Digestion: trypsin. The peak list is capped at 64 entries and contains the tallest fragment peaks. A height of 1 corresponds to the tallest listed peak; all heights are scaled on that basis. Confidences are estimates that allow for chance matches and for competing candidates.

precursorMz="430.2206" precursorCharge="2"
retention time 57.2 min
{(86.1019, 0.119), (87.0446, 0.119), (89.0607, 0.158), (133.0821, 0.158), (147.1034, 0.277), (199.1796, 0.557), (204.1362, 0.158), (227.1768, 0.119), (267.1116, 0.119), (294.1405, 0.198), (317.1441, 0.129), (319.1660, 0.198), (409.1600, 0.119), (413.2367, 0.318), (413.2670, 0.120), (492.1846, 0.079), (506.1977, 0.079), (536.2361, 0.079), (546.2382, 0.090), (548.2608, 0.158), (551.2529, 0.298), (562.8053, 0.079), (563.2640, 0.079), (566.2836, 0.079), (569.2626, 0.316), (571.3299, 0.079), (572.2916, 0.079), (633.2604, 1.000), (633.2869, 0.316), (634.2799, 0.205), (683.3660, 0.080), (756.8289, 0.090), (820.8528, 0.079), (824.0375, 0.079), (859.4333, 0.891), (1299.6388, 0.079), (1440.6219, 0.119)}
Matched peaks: y4 = 546.2382; y5 = 633.2604; b2 = 227.1768; b5 = 566.2836; a2 = 199.1796; precursor = 859.4333
Rank 1: LISHDM[Oxidation]K (0.80)